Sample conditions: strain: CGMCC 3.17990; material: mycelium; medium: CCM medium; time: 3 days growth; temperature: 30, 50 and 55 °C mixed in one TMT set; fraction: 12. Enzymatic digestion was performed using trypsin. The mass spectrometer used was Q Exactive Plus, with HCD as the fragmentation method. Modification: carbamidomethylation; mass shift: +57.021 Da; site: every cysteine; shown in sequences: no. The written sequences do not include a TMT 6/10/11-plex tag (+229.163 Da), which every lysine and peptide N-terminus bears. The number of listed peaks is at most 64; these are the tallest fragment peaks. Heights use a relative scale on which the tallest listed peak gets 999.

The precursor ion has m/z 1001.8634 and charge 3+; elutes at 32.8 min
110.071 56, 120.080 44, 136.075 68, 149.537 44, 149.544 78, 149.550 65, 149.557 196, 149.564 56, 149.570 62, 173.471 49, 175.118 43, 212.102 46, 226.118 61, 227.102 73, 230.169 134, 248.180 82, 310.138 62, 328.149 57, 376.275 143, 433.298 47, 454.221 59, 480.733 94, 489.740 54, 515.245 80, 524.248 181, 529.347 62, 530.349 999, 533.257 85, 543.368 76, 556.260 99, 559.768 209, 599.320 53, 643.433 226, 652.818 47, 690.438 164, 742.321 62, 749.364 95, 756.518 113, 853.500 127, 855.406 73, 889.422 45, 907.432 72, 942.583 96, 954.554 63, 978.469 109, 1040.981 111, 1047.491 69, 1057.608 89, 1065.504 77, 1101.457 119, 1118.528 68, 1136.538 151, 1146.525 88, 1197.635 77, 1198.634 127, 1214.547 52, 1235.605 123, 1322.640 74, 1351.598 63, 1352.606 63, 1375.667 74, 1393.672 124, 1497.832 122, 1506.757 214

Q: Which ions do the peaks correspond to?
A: 376.275 [y1], 433.298 [y2], 530.349 [y3], 643.433 [y4], 756.518 [y5], 942.583 [y7], 1057.608 [y8], 1497.832 [y12], 749.364 [b4], 907.432 [b6], 978.469 [b7], 1065.504 [b8], 1136.538 [b9], 1235.605 [b10], 1322.640 [b11], 1393.672 [b12], 1506.757 [b13], 889.422 [b6-H2O], 1047.491 [b8-H2O], 1118.528 [b9-H2O], 1375.667 [b12-H2O], 227.102 [internal PE], 310.138 [internal PET-H2O], 328.149 [internal PET], 556.260 [internal PETLD], 120.080 [imm F], 230.169 [whole tag]

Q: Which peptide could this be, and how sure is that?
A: QEFDGTASAVSALPETLDGELLPGK
Match probability: 99%

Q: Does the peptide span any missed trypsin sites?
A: Missed cleavages: none.

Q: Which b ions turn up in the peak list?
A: b4, b6, b7, b8, b9, b10, b11, b12 and b13.

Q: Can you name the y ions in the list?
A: y1, y2, y3, y4, y5, y7, y8 and y12.